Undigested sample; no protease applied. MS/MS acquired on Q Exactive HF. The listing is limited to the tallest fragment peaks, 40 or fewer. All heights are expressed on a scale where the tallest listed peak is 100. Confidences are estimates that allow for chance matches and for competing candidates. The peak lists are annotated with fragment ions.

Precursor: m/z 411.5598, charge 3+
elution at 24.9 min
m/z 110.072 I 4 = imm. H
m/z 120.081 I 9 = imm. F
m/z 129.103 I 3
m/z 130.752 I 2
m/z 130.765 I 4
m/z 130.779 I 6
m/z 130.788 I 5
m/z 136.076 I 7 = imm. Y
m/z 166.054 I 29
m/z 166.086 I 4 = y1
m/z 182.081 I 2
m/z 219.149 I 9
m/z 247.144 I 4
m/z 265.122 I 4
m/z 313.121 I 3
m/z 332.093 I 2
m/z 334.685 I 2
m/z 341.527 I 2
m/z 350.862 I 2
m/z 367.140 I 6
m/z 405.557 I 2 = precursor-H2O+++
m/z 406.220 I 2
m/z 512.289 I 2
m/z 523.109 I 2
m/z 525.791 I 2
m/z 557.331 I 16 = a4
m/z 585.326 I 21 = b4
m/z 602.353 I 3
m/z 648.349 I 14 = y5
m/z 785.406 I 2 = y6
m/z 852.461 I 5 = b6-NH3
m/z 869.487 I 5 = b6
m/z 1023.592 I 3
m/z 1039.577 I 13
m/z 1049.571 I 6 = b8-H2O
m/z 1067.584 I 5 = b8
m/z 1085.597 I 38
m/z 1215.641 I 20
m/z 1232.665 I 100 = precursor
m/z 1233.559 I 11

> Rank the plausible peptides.
RKYHQRPTF
Confidence: very strong, 99%
Other candidates: none

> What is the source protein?
Filamin-B (FLNB, O75369), residues 64 to 72.

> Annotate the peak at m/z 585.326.
The m/z 585.326 peak is b4, meaning the first 4 residues (RKYH), charge 1+.

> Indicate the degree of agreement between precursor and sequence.
Since the calculated m/z is 411.5598, the error works out to +0.1 ppm.